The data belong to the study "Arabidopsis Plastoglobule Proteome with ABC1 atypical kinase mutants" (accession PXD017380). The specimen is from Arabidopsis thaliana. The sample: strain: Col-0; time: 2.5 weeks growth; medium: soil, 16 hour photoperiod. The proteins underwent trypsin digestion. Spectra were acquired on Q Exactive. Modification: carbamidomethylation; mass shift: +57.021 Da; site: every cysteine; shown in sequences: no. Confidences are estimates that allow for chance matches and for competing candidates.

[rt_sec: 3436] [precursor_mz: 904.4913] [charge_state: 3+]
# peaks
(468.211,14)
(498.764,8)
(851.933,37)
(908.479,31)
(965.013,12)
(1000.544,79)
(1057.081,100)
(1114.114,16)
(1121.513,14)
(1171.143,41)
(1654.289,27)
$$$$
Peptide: ELQDIIAILGLDELSEEDRLTVAR
How sure: 0.90
Not ruled out: none found
Modified residues: none | Formula: C117H199N31O42 | Matched intensity: 83% | Backbone bonds with an ion: 6 of 23 | Protein: ATP synthase subunit beta, chloroplastic (atpB, P19366) | Protein positions: 400-423 | Measured neutral mass: 2710.452 Da | Order not fixed by the main ion series: E1-Q3, D4-I5, G10-R24
Assigned peaks:
468.211: b4-H2O
851.933: y15^2
908.479: y16^2
965.013: y17^2
1000.544: y18^2
1057.081: y19^2
1171.143: y21^2